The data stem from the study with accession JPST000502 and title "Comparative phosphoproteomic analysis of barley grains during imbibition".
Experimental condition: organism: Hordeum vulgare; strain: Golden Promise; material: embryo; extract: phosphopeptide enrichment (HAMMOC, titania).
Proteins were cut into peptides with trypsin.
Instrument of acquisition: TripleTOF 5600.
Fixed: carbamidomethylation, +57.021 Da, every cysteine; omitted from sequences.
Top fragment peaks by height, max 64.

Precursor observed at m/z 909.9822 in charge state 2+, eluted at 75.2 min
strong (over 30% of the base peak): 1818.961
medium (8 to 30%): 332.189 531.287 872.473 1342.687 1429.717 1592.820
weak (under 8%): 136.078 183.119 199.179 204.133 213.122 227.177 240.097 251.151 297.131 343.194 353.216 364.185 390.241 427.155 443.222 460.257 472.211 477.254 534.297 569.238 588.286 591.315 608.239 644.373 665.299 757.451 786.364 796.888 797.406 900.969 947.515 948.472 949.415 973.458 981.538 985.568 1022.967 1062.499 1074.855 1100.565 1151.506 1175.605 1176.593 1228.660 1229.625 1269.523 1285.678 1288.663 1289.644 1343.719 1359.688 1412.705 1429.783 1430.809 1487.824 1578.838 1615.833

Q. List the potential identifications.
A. IIYSGGQDLDILAQGAGK
Chance of being right: 0.99

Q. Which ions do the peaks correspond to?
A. 1818.96 prec, 531.29 y6, 1342.69 y14, 1592.82 y16, 872.47 y9, 1429.72 y15, 332.19 y4, 644.37 y7, 1288.66 b12, 199.18 a2, 985.57 y10, 796.89 y16(2+), 227.18 b2, 1062.50 b10, 1175.61 b11, 443.22 y5-NH3, 136.08 immonium Y, 460.26 y5, 757.45 y8, 390.24 b3, 900.97 prec-H2O(2+), 1285.68 y13, 204.13 y2, 534.30 b5, 1228.66 y12, 591.32 b6, 1359.69 b13, 1412.71 y15-NH3, 364.19 IYS internal, 1615.83 b16

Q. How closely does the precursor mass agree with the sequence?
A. From the calculated m/z, 909.9834, an error of -1.4 ppm follows.

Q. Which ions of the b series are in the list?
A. b2, b3, b5, b6, b10, b11, b12, b13 and b16.

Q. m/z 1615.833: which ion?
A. You are looking at b16 at m/z 1615.833, which corresponds to the first 16 residues (IIYSGGQDLDILAQGA), charge 1+.